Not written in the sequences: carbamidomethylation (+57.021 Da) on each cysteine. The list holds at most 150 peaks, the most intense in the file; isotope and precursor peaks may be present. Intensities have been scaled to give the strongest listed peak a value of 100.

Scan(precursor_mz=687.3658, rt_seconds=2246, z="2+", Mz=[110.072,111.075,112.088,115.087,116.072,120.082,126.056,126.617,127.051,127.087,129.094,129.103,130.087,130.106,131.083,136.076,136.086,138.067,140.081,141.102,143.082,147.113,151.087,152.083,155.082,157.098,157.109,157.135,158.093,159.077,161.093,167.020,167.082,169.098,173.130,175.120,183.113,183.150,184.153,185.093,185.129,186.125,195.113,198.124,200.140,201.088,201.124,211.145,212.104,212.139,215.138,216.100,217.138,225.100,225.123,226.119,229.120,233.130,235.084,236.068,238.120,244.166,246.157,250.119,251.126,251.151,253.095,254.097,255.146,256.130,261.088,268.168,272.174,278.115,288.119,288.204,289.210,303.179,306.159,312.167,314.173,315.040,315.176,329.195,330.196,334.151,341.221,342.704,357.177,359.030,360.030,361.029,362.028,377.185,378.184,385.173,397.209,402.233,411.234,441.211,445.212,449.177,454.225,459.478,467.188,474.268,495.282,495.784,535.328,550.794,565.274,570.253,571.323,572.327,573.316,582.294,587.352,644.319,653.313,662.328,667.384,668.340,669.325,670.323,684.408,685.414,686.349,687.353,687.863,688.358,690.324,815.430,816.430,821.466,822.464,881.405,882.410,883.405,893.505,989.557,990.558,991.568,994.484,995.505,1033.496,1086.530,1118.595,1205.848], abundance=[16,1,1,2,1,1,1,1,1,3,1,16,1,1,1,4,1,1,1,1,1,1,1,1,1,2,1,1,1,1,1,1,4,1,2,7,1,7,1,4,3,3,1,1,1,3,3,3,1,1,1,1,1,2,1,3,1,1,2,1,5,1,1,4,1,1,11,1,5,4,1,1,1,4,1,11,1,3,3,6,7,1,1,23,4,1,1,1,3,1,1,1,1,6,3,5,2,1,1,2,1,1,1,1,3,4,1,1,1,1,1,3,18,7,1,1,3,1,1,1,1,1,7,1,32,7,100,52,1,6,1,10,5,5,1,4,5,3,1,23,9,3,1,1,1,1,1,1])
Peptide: PSAEPAHPLGELR, confident
PTMs: none | Matched intensity: 29% | Cleavages seen: 9 of 12 | From protein: Zinc finger and BTB domain-containing protein 39 (ZBTB39, O15060) | Residues: 148-160 | Taxon: Homo sapiens | Observed mass: 1372.717 Da | Order taken from the database: P1-S2, P5-A6, G10-E11
Fragment annotation: 175.12 y1 | 288.20 y2 | 474.27 y4 | 587.35 y5 | 684.41 y6 | 342.70 y6^2 | 821.47 y7 | 411.23 y7^2 | 989.56 y9 | 495.28 y9^2 | 1118.60 y10 | 185.09 b2 | 256.13 b3 | 385.17 b4 | 690.32 b7 | 1086.53 b11 | 157.11 y1-18 | 158.09 y1-17 | 667.38 y6-17 | 402.23 y7-18^2 | 550.79 y10-18^2 | 167.08 b2-18 | 238.12 b3-18 | 157.10 a2 | 357.18 a4 | 662.33 a7 | 268.17 internal PLG | 288.12 internal SAE | 306.16 internal PAH | 397.21 internal PLGE | 573.32 internal PAHPLG | 110.07 imm(H) | 112.09 imm(R-17) | 111.08 imm(H) iso1 | 289.21 y2 iso1 | 495.78 y9^2 iso1 | 685.41 y6 iso1 | 822.46 y7 iso1 | 990.56 y9 iso1 | 991.57 y9 iso2

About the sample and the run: Derived from Homo sapiens. Fragmentation method: HCD.